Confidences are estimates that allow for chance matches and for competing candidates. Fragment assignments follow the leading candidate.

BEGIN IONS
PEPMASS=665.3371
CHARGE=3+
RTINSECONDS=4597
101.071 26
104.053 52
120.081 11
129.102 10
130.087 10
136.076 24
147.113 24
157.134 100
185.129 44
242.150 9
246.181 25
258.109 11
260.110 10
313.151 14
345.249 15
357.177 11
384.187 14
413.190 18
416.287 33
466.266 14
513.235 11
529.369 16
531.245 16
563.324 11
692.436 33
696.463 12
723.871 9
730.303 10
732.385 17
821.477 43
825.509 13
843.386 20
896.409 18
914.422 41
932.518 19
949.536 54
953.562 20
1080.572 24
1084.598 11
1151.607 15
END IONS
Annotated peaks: y1 +K at 147.11; y2 +V at 246.18; y3 +V at 345.25; y4 +A at 416.29; y5 +I at 529.37; y6 +Y at 692.44; y7 +E at 821.48; y8 +Q at 949.54; y9 +M at 1080.57; y10 +A at 1151.61; y13++ +PSQ at 732.39; b2 +AL at 185.13; b3 +G at 242.15; b4 +D at 357.18; b6 +SS at 531.25; b9 +PSQ at 843.39; b10 +A at 914.42; y1-H2O at 129.10; y1-NH3 at 130.09; y8-H2O++ at 466.27; y13-NH3++ at 723.87; b6-H2O at 513.24; b10-H2O at 896.41; a2 at 157.13; internal-QE at 258.11; internal-PSQ at 313.15; internal-PSQA at 384.19; immonium Q at 101.07; immonium M at 104.05; immonium Y at 136.08
Suggested sequence: ALGDSSPSQAMQEYIAVVK - 0.99
Mass error: +3.4 ppm
Bonds covered: 14 of 18
Protein match: Acyl-CoA-binding domain-containing protein 6 (ACBD6, Q9BR61)
Taxon: Homo sapiens
Measured neutral mass: 1992.989 Da
Stretches of unproven order: A1-L2, P7-Q9

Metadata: Species of origin: Homo sapiens. The sample: extract: whole proteome; method: triplex SILAC (light/medium/heavy), basic reversed-phase fractionation, Q Exactive; silac mix: light DMSO, medium lenalidomide 1 uM, heavy lenalidomide 10 uM; fraction: 10. Digested with trypsin. Fragment ions were generated by HCD.